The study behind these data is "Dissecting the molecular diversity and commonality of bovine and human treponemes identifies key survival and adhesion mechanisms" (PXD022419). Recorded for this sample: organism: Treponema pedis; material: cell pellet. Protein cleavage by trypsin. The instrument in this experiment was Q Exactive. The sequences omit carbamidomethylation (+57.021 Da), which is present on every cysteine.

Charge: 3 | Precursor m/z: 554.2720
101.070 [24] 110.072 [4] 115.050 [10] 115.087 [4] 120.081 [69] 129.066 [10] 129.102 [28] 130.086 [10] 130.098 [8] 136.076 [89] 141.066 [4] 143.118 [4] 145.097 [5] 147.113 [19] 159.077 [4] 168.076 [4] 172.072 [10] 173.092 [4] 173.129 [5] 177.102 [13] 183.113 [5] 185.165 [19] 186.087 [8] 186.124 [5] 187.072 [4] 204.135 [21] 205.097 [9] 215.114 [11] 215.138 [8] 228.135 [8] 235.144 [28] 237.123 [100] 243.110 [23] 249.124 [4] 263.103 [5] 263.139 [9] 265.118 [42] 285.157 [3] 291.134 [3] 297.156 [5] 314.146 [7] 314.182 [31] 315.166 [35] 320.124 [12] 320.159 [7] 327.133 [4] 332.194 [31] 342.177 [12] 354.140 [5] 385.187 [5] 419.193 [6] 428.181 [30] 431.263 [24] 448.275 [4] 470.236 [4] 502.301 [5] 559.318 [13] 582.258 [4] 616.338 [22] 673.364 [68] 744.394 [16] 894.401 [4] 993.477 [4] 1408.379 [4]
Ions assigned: 147.113: y1; 204.135: y2; 332.194: y3; 431.263: y4; 502.301: y5; 559.318: y6; 616.338: y7; 673.364: y8; 744.394: y9; 265.118: b2; 428.181: b3; 129.102: y1-18; 130.086: y1-17; 186.124: y2-18; 314.182: y3-18; 315.166: y3-17; 237.123: a2; 115.050: GG internal; 129.066: AG internal; 159.077: DA-28 internal; 172.072: GGG internal; 177.102: GF-28 internal; 186.087: QG internal; 187.072: DA internal; 205.097: GF internal; 228.135: VQ internal; 235.144: YV-28 internal; 243.110: AGGG internal; 263.103: FD internal; 263.139: YV internal; 285.157: VQG internal; 320.124: GFD internal; 320.159: YVG internal; 327.133: YY internal; 419.193: VGFD internal; 101.070: immonium Q; 120.081: immonium F; 136.076: immonium Y
Best match: TYYVGFDAAGGGAVQGK (firm)
PTMs: none
Formula: C75H109N19O24
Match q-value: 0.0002